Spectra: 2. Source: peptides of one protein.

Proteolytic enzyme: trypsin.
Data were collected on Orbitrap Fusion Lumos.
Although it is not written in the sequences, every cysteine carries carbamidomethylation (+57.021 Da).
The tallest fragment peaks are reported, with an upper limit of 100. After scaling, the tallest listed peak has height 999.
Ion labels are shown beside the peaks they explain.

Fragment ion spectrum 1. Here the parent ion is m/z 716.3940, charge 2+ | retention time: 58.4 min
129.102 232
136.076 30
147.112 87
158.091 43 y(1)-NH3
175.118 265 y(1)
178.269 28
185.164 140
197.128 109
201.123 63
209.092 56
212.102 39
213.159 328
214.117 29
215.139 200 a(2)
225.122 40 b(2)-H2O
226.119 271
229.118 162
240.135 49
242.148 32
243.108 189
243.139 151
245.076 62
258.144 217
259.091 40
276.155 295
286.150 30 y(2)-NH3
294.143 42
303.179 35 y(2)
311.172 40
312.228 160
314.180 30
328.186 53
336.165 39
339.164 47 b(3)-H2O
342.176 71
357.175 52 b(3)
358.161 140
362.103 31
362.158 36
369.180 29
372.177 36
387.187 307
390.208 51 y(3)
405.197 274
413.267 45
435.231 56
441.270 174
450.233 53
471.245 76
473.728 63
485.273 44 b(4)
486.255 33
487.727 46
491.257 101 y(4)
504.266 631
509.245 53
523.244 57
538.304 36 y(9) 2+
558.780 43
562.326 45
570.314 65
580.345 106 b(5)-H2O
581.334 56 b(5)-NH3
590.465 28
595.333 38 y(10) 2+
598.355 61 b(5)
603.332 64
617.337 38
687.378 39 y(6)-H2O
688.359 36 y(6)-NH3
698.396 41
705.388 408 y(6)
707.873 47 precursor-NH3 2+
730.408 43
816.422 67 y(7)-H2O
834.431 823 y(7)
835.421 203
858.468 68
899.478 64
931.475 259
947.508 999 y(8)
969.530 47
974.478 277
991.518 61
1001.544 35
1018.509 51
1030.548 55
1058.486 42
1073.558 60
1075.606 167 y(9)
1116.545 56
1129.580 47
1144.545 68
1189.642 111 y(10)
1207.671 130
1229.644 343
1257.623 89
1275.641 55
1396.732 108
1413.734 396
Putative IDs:
#1 ELNKLETLTSQR 0.99

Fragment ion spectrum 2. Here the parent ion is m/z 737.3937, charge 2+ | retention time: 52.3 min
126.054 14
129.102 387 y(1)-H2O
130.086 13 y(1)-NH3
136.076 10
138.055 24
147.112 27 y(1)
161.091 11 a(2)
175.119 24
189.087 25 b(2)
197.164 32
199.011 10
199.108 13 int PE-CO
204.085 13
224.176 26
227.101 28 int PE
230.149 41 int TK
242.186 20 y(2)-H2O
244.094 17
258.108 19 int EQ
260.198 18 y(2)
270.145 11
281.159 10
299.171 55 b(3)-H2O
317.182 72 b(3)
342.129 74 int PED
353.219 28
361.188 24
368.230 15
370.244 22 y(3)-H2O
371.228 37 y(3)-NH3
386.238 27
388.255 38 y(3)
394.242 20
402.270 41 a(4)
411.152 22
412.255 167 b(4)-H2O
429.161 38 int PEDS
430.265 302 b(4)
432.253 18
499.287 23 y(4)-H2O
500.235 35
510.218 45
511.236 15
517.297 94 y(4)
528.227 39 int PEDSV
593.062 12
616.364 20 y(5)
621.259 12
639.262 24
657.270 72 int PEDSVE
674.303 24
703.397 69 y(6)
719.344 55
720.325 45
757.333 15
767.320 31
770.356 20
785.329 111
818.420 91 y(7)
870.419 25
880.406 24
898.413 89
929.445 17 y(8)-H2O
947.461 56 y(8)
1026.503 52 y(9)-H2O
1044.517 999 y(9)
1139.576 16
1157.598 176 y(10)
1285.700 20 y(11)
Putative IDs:
#1 STKLPEDSVEQLK 0.99

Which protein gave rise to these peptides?
MICOS complex subunit MIC60 (g.36590, A0A1B6F2J6, Cuerna arida).

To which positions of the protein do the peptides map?
STKLPEDSVEQLK (279-291), ELNKLETLTSQR (371-382).

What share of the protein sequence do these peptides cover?
Residues covered: 25; residues in the protein: 412; coverage: 6%.